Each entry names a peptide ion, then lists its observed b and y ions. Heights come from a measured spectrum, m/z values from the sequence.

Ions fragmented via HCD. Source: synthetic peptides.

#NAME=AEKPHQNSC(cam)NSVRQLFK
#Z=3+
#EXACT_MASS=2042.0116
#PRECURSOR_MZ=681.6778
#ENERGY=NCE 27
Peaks
147.113 / 11 [y1]
201.087 / 5 [b2]
294.181 / 5 [y2]
329.182 / 2 [b3]
563.294 / 3 [b5]
619.819 / 2 [y10++]
676.841 / 6 [y11++]
740.870 / 8 [y12++]
809.399 / 10 [y13++]
818.884 / 4 [b14++]
857.926 / 100 [y14++]
875.426 / 11 [b15++]
877.525 / 3 [y7]
921.973 / 8 [y15++]
948.960 / 16 [b16++]
//

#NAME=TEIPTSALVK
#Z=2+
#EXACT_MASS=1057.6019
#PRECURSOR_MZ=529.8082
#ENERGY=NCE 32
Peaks
147.113 / 8 [y1]
231.098 / 100 [b2]
246.181 / 2 [y2]
344.182 / 8 [b3]
358.221 / 23 [y7++]
359.265 / 1 [y3]
414.763 / 6 [y8++]
517.334 / 2 [y5]
618.382 / 3 [y6]
715.435 / 75 [y7]
828.519 / 14 [y8]
//

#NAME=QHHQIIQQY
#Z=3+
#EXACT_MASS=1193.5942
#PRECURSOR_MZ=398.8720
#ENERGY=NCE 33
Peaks
182.081 / 100 [y1]
266.125 / 60 [b2]
310.140 / 3 [y2]
322.667 / 50 [b5++]
379.209 / 64 [b6++]
403.184 / 43 [b3]
443.238 / 7 [b7++]
531.242 / 57 [b4]
644.326 / 68 [b5]
757.410 / 20 [b6]
885.469 / 3 [b7]
//

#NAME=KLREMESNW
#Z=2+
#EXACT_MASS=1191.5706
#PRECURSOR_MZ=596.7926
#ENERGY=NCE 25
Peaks
205.097 / 69 [y1]
319.140 / 15 [y2]
406.172 / 15 [y3]
494.748 / 100 [b8++]
787.413 / 26 [b6]
874.445 / 22 [b7]
951.399 / 58 [y7]
988.488 / 70 [b8]
1064.483 / 16 [y8]
//

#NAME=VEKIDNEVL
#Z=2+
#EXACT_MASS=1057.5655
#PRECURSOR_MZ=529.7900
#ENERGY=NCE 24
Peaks
132.102 / 28 [y1]
229.118 / 10 [b2]
231.170 / 14 [y2]
350.187 / 1 [b6++]
357.213 / 2 [b3]
360.213 / 1 [y3]
414.709 / 40 [b7++]
464.243 / 37 [b8++]
470.297 / 3 [b4]
474.256 / 1 [y4]
585.324 / 5 [b5]
589.283 / 1 [y5]
699.367 / 12 [b6]
702.367 / 1 [y6]
828.410 / 100 [b7]
830.462 / 15 [y7]
927.478 / 37 [b8]
959.504 / 5 [y8]
//

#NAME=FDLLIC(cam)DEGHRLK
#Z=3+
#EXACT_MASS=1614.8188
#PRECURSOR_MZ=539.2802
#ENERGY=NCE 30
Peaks
147.113 / 19 [y1]
260.197 / 5 [y2]
263.103 / 45 [b2]
376.187 / 20 [b3]
507.743 / 42 [y8++]
564.285 / 87 [y9++]
610.378 / 17 [y5]
620.827 / 65 [y10++]
677.369 / 100 [y11++]
734.882 / 48 [y12++]
739.421 / 14 [y6]
854.448 / 16 [y7]
1014.479 / 32 [y8]
1127.563 / 14 [y9]
//